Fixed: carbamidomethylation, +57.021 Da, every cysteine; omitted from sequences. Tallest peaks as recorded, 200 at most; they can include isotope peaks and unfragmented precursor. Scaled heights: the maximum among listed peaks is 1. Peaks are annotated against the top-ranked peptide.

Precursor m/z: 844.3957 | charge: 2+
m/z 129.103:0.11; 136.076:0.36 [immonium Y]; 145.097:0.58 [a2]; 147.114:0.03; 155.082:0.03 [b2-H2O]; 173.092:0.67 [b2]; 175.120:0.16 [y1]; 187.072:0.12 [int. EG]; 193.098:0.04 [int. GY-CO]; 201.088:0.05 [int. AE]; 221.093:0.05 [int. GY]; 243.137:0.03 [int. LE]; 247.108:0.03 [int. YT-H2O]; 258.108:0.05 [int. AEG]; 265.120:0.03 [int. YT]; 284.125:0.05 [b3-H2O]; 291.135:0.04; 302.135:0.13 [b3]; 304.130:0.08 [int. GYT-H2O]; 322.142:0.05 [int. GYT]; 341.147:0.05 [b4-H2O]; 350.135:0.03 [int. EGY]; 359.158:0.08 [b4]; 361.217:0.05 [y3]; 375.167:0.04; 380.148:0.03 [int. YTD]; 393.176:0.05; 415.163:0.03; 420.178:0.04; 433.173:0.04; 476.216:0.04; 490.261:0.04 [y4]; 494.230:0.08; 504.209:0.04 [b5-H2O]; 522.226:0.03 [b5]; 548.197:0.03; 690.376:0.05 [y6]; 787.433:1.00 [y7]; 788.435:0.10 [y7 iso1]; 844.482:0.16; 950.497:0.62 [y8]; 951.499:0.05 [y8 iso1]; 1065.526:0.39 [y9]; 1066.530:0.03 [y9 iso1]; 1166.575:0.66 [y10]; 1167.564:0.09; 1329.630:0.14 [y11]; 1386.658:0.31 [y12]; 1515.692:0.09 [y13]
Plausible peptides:
  TAEGYTDYPSLESVR, 99%
Modifications: none; Elemental formula: C73H110N18O28; Bonds covered: 11 of 14; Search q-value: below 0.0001; From protein: Alkene reductase (MLI01_27880, A0A4Y4BDB6); Observed mass: 1686.777 Da; Stretches of unproven order: T1-A2, S10-L11, S13-V14

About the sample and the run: The specimen is from Microbacterium sp. Conditions of this sample: strain: HG3. Protease used: trypsin. These spectra were measured on Q Exactive HF.